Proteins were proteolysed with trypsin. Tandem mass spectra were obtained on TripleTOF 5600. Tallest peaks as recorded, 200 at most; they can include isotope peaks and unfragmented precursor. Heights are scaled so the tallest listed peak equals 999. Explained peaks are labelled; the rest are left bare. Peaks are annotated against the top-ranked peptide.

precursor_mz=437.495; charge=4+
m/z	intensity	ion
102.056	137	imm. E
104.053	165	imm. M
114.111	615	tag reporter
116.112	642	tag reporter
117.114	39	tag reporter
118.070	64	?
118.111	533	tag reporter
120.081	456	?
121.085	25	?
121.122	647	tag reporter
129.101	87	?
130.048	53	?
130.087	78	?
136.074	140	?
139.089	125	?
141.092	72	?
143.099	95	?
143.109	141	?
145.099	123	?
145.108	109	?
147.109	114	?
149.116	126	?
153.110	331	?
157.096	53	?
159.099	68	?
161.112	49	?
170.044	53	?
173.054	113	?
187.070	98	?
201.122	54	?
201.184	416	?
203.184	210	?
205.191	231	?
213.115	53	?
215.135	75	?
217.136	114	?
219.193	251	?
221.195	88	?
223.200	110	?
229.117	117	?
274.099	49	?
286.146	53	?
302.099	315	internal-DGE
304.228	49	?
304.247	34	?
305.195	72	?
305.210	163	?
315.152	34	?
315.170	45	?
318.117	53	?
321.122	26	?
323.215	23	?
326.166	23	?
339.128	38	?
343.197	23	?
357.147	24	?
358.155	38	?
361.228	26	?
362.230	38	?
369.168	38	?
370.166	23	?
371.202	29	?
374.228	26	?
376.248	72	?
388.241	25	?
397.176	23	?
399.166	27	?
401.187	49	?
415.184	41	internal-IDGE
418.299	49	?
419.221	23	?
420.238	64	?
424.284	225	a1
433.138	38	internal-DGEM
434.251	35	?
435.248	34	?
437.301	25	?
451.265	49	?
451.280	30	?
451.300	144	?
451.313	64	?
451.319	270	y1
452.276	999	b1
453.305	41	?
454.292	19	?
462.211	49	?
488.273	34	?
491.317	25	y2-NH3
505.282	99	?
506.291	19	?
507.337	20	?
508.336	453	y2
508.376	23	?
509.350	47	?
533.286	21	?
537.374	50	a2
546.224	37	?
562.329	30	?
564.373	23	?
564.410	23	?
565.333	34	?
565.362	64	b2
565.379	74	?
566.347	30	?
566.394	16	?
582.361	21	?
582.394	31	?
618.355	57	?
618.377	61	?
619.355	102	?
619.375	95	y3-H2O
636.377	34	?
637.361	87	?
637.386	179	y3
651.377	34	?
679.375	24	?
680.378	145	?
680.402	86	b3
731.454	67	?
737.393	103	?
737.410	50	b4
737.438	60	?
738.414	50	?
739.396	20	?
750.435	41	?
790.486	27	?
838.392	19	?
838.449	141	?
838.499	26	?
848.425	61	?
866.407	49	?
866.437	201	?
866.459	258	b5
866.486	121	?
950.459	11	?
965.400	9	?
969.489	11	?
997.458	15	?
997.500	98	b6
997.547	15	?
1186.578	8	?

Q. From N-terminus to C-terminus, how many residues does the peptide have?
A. The peptide is 10 residues long.

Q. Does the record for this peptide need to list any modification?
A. Yes - an iTRAQ 8-plex tag on the N-terminus and an iTRAQ 8-plex tag on K10.

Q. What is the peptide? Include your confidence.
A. [iTRAQ8plex]-FIDGEMIEGK[iTRAQ8plex]
Match probability: 0.99

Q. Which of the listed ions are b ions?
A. b1, b2, b3, b4, b5 and b6.